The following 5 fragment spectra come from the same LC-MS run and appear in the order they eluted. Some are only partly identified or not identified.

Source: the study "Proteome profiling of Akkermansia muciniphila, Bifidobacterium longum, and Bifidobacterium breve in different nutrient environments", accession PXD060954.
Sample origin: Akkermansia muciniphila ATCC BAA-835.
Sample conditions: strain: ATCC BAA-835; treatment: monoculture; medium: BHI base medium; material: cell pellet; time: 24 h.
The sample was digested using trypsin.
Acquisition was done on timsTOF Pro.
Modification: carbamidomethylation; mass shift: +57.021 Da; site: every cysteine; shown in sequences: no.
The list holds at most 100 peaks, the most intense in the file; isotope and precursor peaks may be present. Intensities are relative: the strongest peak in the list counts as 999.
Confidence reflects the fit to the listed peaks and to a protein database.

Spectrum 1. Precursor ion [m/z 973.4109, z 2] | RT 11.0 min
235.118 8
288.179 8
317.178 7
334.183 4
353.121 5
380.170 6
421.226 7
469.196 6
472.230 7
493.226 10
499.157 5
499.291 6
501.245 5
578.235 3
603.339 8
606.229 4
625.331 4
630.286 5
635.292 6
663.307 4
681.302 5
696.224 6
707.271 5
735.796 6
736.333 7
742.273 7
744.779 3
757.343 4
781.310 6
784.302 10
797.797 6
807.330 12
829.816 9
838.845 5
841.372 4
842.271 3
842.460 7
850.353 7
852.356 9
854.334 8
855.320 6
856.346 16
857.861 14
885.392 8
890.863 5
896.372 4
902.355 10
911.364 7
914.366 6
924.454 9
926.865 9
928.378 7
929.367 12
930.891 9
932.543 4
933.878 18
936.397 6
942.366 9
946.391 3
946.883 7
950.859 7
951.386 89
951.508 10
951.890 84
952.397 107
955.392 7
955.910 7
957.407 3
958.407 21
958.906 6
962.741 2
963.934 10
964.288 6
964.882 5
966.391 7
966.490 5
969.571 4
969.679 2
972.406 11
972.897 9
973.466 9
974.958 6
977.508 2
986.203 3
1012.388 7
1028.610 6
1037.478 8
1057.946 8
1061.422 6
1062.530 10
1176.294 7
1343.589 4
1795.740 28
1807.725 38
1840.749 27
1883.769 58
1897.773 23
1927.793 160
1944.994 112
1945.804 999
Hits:
1) HPVSSPMTAEEGTAFHHS with an aluminium ion in place of three protons (+23.958 Da); the site is not settled (weak, 40%)
2) something unlisted (weak, 60%)
Interpreted peaks: parent = 1945.804; b(17) = 1840.749; y(16)^2 = 856.346; b(16)^2 = 852.356; b(2) = 235.118; y(8) = 885.392; b(4) = 421.226; b(7) = 736.333; y(15)-H2O^2 = 797.797; b(10) = 1061.422; y(3) = 380.170; y(6)-H2O = 681.302; parent-NH3^2 = 964.882; b(3) = 334.183

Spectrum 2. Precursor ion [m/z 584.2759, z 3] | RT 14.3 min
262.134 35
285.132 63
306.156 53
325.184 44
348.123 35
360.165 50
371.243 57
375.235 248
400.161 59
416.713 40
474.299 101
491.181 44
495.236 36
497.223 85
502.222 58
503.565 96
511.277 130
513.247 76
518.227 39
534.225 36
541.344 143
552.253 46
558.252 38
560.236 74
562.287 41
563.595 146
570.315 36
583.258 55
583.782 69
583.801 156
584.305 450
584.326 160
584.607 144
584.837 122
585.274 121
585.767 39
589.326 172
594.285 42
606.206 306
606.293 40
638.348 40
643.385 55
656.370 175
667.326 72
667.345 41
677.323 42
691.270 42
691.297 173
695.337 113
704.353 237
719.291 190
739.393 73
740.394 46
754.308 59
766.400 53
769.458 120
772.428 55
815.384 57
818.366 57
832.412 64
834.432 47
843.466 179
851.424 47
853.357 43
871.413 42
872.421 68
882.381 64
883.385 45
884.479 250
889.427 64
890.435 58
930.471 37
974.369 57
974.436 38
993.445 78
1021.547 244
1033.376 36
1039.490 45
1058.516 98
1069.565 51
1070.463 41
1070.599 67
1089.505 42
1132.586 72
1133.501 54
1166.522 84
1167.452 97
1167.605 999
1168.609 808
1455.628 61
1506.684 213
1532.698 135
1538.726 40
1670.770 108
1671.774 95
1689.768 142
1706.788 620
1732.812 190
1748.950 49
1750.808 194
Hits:
1) SLHEDIVTQDDVSIR plus an aluminium ion in place of three protons (+23.958 Da), site not determined (strong, 90%)
Species: Akkermansia muciniphila
Interpreted peaks: b(5) = 606.206; y(3) = 375.235; y(6) = 704.353; parent = 1750.808; b(6) = 719.291; a(6) = 691.297; y(5) = 589.326; y(13)-H2O = 1532.698; y(4) = 474.299; y(7) = 832.412; y(7)-NH3 = 815.384; b(7) = 818.366; b(4) = 491.181; y(7)^2 = 416.713

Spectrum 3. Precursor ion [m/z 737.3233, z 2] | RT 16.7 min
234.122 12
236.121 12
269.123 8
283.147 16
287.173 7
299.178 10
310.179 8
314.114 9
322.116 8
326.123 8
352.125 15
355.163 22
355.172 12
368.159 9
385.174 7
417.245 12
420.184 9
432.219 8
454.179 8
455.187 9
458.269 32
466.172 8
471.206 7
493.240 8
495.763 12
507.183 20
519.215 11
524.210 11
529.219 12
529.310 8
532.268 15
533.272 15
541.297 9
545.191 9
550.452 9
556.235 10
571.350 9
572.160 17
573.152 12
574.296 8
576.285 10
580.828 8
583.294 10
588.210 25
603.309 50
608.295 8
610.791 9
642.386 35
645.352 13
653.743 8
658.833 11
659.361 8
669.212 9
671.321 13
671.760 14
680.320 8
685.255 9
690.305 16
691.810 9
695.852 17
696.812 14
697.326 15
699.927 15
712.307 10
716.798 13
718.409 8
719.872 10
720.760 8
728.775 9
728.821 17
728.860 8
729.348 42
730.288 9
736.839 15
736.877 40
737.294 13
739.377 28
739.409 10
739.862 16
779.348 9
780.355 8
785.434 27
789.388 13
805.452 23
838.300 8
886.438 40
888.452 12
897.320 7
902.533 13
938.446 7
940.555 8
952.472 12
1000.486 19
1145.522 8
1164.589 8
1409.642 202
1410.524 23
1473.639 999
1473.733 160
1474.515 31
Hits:
1) QM(+15.99)T(-18.01)DNPWADIER (very weak, 25%)
2) QM(+15.99)TD(-18.01)NPWADIER (very weak, 15%)
3) something unlisted (weak, 60%)
Too few site-determining ions to place the modification firmly.
Interpreted peaks for the leading candidate: parent = 1473.639; y(5) = 603.309; y(7) = 886.438; b(5) = 588.210; y(8) = 1000.486; parent-NH3^2 = 728.821; y(4) = 532.268; y(6) = 789.388; y(3) = 417.245; b(5)-CH4SO = 524.210; b(6) = 685.255

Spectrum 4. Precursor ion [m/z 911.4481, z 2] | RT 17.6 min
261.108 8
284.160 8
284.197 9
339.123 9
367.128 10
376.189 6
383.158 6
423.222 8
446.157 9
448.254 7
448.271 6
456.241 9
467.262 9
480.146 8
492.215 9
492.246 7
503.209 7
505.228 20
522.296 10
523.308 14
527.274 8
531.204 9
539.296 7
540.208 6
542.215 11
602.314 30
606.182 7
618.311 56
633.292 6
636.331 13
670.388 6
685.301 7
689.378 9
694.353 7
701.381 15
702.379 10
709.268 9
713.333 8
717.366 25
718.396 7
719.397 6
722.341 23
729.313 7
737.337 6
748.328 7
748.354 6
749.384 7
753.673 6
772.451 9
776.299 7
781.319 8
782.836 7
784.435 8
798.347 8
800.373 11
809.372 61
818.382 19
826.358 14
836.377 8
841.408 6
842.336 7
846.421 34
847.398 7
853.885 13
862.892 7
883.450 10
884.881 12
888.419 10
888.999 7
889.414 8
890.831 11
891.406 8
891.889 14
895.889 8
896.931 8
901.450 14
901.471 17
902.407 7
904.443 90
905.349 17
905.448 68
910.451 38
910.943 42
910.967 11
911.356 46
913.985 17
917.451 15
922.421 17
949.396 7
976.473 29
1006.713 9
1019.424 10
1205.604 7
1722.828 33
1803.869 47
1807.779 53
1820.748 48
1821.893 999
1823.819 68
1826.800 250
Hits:
1) VP(+15.99)YEIVEAPNGDAYIR (weak, 40%)
2) something unlisted (weak, 60%)
Interpreted peaks: parent = 1821.893; b(5) = 618.311; b(7) = 846.421; y(15) = 1722.828; y(9) = 976.473; b(4) = 505.228; b(8) = 917.451; y(8)-NH3 = 888.419; y(4) = 522.296; y(6) = 694.353; b(3) = 376.189

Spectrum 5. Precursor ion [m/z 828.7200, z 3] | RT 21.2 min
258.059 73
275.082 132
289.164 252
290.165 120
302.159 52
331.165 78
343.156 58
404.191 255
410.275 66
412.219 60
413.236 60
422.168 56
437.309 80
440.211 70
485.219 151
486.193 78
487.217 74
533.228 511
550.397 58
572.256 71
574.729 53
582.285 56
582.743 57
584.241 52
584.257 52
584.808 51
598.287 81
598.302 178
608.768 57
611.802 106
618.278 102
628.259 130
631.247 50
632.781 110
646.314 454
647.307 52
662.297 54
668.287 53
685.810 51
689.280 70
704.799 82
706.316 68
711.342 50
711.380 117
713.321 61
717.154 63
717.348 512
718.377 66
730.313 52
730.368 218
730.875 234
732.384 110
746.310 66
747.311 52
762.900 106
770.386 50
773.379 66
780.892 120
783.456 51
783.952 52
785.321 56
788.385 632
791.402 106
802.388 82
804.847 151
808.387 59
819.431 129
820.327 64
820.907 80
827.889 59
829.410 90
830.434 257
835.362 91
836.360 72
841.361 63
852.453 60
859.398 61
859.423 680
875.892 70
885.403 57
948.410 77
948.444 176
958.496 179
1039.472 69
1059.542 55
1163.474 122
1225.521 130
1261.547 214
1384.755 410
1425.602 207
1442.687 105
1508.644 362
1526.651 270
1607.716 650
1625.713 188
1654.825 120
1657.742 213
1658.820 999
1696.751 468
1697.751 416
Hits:
1) GIDGPMSGYNGNVYTVAAALEN(+0.98)NR (strong, 85%)
2) GIDGPMSGYNGNVYTVAAALENN(+0.98)R (very weak, 15%)
Too few site-determining ions to place the modification firmly.
Precursor mass error: -0.2 ppm; Explained intensity: 46%; Species: Akkermansia muciniphila
Interpreted peaks for the leading candidate: y(8) = 859.423; b(16)-H2O = 1607.716; y(7) = 788.385; y(6) = 717.348; y(4) = 533.228; b(17) = 1696.751; y(5) = 646.314; b(17) isotope = 1697.751; b(15)-H2O = 1508.644; b(15) = 1526.651; y(3) = 404.191; y(2) = 289.164; b(14) = 1425.602; b(16) = 1625.713; y(9) = 958.496; y(18)-H2O^2 = 948.444; b(12) = 1163.474; y(11)^2 = 611.802; b(5) = 440.211; a(5) = 412.219; b(4) = 343.156; SGYN internal = 422.168; y(10) = 1059.542; y(7)-H2O = 770.386